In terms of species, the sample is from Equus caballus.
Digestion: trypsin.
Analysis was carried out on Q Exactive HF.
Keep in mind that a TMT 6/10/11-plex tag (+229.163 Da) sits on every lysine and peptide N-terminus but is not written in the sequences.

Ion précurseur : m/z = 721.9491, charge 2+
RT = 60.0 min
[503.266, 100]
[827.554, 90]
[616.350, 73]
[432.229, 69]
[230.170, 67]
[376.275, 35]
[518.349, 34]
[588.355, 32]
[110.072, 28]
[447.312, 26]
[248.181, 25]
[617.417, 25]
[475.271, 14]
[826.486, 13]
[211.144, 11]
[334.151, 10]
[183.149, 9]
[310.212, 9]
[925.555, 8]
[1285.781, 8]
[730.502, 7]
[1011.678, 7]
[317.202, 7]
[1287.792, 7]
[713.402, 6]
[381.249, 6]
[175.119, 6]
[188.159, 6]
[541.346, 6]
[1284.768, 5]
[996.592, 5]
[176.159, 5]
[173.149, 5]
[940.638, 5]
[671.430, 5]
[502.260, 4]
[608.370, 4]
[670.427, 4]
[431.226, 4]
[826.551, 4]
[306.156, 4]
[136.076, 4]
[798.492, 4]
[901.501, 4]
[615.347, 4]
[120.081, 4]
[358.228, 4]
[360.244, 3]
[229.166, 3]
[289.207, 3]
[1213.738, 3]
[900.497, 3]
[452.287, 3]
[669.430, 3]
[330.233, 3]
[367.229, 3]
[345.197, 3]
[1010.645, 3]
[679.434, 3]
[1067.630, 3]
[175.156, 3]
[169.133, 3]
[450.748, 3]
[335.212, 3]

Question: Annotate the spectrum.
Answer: internal IP-28 183.149; internal IP 211.144; whole tag 230.170; a1 289.207; internal PIV 310.212; b1 317.202; y1 376.275; internal PIVA 381.249; b2 432.229; y2 447.312; internal PIVAA 452.287; a3 475.271; b3 503.266; y3 518.349; a4 588.355; b4 616.350; y4 617.417; b5 713.402; y5 730.502; a6 798.492; b6 826.486; y6 827.554; b7 925.555; y7 940.638; b8 996.592; y8 1011.678; b9 1067.630

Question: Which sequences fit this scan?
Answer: SDAIPIVAAK - 99%

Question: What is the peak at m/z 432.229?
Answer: The signal at m/z 432.229 corresponds to b2, namely the first 2 residues (SD), charge 1+.

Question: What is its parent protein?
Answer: Nebulin (NEB, F6U1P4), residues 3013 to 3022.

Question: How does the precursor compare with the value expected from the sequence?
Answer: theoretical_mz=721.9528; error=-5.1 ppm.

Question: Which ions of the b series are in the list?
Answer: b1, b2, b3, b4, b5, b6, b7, b8 and b9.